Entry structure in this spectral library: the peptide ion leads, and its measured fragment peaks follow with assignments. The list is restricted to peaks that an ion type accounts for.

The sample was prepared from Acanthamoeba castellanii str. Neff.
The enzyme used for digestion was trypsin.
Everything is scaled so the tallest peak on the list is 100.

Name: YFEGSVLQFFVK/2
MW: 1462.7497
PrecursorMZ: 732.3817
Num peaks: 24
120.08 38 immonium F
129.10 7 y1-H2O+
130.09 2 y1-NH3+
136.08 76 immonium Y
147.11 10 y1+
242.15 5 internal-LQ
246.18 7 y2+
249.12 6 internal-FE-CO
277.12 8 internal-FE
283.14 100 a2+
295.15 2 internal-FF
311.14 26 b2+
389.22 3 internal-LQF
393.25 8 y3+
440.18 2 b3+
540.32 15 y4+
651.36 3 y5-NH3+
668.38 9 y5+
781.47 19 y6+
967.56 10 y8+
1024.58 34 y9+
1135.62 13 y10-H2O+
1136.60 5 y10-NH3+
1153.63 55 y10+
P(correct): 0.99

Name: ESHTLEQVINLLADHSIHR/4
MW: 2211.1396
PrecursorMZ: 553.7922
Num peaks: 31
101.07 11 immonium Q
102.06 7 a1+
110.07 7 immonium H
175.12 16 y1+
200.14 26 internal-QV-CO
228.13 35 internal-QV
312.18 9 y2+
341.22 19 internal-QVI
437.18 11 b4-H2O+
455.19 9 b4+
512.29 17 y4+
550.26 21 b5-H2O+
568.27 12 b5+
649.35 51 y5+
679.30 23 b6-H2O+
697.31 27 b6+
764.38 33 y6+
807.36 26 b7-H2O+
817.40 9 y7-H2O+
825.37 73 b7+
835.42 90 y7+
896.45 6 a8+
906.43 15 b8-H2O+
924.44 43 b8+
948.50 96 y8+
1061.58 42 y9+
1158.60 20 y10-NH3+
1175.63 100 y10+
1271.69 11 y11-NH3+
1288.71 70 y11+
1497.83 6 y13-H2O+
P(correct): 0.99

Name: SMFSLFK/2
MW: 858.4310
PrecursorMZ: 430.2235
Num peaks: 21
104.05 6 immonium M
120.08 21 immonium F
129.10 10 y1-H2O+
130.09 5 y1-NH3+
147.11 14 y1+
191.09 67 a2+
201.12 3 internal-SL
207.11 2 internal-FS-CO
217.10 3 internal-FS-H2O
219.08 13 b2+
235.11 6 internal-FS
276.17 5 y2-H2O+
294.18 38 y2+
330.18 25 internal-FSL-H2O
348.19 13 internal-FSL
366.15 2 b3+
407.27 13 y3+
494.30 21 y4+
623.35 6 y5-H2O+
641.37 100 y5+
772.40 7 y6+
P(correct): 0.99

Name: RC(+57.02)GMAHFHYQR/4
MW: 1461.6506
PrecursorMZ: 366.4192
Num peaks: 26
104.05 31 immonium M
110.07 100 immonium H
112.09 6 immonium R-NH3
120.08 14 immonium F
136.08 66 immonium Y
175.12 34 y1+
209.10 31 internal-AH
257.14 22 internal-HF-CO
285.13 19 internal-HF
302.15 15 y4++
303.18 28 y2+
317.14 10 b2+
346.17 16 a3+
356.17 5 internal-AHF
374.16 64 b3+
375.69 5 y5++
444.22 19 y6++
466.24 48 y3+
477.21 18 a4+
479.74 6 y7++
505.20 16 b4+
576.24 15 b5+
603.30 58 y4+
750.37 64 y5+
860.35 7 b7+
887.43 11 y6+
P(correct): 0.99